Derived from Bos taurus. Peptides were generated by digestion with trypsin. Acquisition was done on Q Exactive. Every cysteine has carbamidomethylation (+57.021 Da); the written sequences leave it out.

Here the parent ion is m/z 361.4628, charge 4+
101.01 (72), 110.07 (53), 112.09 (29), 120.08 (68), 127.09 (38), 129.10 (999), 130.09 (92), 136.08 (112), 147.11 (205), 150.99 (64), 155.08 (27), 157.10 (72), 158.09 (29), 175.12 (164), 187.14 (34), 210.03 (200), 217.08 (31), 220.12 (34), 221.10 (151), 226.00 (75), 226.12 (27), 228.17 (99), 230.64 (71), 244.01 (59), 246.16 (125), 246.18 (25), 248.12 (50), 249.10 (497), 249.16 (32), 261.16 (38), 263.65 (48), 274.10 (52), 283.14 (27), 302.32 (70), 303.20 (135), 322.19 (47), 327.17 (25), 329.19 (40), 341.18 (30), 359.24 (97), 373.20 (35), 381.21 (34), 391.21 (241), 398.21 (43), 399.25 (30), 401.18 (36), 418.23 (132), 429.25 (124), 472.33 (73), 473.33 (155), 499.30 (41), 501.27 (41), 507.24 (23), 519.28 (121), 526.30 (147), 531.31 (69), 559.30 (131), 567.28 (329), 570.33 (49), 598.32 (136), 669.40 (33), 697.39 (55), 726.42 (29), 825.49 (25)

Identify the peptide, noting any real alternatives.
VKPDKTGVVTDGVK
Chance of being right: 99%

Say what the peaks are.
y1-H2O = 129.10, y1-NH3 = 130.09, y1 = 147.11, b2 = 228.17, y2 = 246.18, y3 = 303.20, y4 = 418.23, y5-H2O = 501.27, y5 = 519.28, b6 = 669.40, b7 = 726.42, b8 = 825.49

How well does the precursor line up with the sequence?
The computed m/z is 361.4608; the error is therefore +5.6 ppm.

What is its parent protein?
Electron transfer flavoprotein subunit beta (ETFB, Q2TBV3), residues 22 to 35; number of other genes with the same peptide: 1.

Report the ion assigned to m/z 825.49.
m/z 825.49 is b8: the first 8 residues (VKPDKTGV), charge 1+.

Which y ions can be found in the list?
y1, y2, y3, y4 and y5.